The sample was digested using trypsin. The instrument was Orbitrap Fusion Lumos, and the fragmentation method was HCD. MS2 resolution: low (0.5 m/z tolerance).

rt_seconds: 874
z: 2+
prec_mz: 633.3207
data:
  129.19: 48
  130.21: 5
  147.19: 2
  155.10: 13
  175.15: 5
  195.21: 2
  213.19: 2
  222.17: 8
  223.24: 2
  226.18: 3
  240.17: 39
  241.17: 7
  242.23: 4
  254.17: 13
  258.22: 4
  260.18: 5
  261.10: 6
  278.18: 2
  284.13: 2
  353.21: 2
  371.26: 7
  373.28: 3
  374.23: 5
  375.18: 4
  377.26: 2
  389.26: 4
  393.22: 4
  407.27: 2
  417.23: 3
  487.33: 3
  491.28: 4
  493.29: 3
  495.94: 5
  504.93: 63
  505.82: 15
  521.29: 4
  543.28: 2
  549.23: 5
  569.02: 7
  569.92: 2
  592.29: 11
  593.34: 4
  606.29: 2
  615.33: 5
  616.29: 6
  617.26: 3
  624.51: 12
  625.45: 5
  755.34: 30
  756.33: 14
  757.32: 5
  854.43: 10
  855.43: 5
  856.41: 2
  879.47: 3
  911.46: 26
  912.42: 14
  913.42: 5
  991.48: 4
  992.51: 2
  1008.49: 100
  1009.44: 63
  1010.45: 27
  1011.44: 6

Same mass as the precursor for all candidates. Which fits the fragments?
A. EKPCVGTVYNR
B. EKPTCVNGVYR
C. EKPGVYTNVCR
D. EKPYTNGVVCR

Candidate C. Matches (b and y ions) = 7 for A, 6 for B, 12 for C and 9 for D.

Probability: 0.99
Peak annotations: 175.15 is y1+ | 240.17 is b2-H2O+ | 258.22 is b2+ | 260.18 is y2-H2O+ | 261.10 is y2-NH3+ | 278.18 is y2+ | 377.26 is y3+ | 491.28 is y4+ | 493.29 is b5-H2O+ | 504.93 is y9++ | 592.29 is y5+ | 593.34 is y5+ isotope | 624.51 is p-H2O++ | 755.34 is y6+ | 756.33 is y6+ isotope | 854.43 is y7+ | 855.43 is y7+ isotope | 911.46 is y8+ | 912.42 is y8+ isotope | 991.48 is y9-NH3+ | 992.51 is y9-NH3+ isotope | 1008.49 is y9+ | 1009.44 is y9+ isotope